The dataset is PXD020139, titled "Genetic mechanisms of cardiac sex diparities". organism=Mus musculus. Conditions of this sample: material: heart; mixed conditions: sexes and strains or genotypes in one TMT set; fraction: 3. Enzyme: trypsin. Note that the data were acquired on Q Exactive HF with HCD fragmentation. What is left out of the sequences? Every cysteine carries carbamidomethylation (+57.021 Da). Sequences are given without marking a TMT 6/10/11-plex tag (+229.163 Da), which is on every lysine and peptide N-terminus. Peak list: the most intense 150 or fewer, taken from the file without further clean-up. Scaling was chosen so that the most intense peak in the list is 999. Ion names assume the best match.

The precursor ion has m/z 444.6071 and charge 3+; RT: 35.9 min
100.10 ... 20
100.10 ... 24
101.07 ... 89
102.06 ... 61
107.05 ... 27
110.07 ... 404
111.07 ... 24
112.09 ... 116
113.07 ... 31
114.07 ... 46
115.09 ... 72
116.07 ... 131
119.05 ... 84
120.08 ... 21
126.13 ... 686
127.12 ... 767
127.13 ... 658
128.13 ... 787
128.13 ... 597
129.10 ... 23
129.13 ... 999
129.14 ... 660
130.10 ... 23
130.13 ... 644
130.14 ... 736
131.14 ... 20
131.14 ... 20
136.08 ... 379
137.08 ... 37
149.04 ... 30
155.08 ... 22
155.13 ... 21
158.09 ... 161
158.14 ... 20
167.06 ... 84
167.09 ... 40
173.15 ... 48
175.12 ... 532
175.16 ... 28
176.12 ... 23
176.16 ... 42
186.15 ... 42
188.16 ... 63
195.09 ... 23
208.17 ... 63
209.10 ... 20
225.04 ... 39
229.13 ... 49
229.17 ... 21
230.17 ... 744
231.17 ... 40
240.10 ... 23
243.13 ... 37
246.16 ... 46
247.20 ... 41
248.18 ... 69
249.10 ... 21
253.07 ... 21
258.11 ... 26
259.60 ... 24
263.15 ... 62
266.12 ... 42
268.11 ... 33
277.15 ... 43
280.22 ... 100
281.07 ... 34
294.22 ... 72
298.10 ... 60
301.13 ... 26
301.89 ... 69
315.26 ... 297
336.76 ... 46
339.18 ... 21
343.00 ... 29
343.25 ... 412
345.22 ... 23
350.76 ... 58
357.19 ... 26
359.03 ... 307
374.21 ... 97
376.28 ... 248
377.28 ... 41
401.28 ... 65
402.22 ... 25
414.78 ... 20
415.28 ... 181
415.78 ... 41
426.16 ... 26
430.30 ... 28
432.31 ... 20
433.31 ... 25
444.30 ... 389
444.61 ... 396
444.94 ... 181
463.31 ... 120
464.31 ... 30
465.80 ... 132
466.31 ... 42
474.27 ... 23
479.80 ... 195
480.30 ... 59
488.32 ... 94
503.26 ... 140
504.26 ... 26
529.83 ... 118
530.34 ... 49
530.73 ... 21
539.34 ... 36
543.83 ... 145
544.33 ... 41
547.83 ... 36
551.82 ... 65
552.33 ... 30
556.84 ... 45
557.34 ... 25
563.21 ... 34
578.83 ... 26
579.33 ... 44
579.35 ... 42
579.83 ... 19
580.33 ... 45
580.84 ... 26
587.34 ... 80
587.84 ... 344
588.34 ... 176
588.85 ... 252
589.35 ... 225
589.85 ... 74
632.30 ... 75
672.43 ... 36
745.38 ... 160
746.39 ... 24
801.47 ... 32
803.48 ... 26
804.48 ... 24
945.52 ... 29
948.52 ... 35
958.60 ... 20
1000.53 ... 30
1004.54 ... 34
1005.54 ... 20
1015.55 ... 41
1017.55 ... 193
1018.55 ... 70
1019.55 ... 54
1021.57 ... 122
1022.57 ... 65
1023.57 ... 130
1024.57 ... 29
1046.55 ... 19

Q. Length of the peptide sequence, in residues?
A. 7 residues.

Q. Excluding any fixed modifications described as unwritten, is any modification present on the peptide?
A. Nope.

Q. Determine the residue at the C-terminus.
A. Residue: arginine (R).

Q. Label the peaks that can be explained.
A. 101.07 (immonium Q), 102.06 (immonium E), 112.09 (immonium R-17), 126.13 (reporter), 127.12 (reporter), 127.13 (reporter), 128.13 (reporter), 128.13 (reporter), 129.13 (reporter), 129.14 (reporter), 130.13 (reporter), 130.14 (reporter), 131.14 (reporter), 131.14 (reporter), 158.09 (y1-17), 175.12 (y1), 176.12 (y1 isotope), 229.13 (y2-17), 230.17 (cleaved tag), 231.17 (cleaved tag isotope), 246.16 (y2), 294.22 (b1^2+), 350.76 (b2^2+), 357.19 (y3-17), 374.21 (y3), 415.28 (b3^2+), 415.78 (b3^2+ isotope), 444.61 (precursor^3+), 444.94 (precursor^3+ isotope), 479.80 (b4^2+), 480.30 (b4^2+ isotope), 503.26 (y4), 504.26 (y4 isotope), 543.83 (b5^2+), 544.33 (b5^2+ isotope), 579.35 (b6^2+), 632.30 (y5), 745.38 (y6), 746.39 (y6 isotope), 958.60 (b4)

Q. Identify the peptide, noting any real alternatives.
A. KLEEQAR, very high

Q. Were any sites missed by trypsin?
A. n = 1; after K1.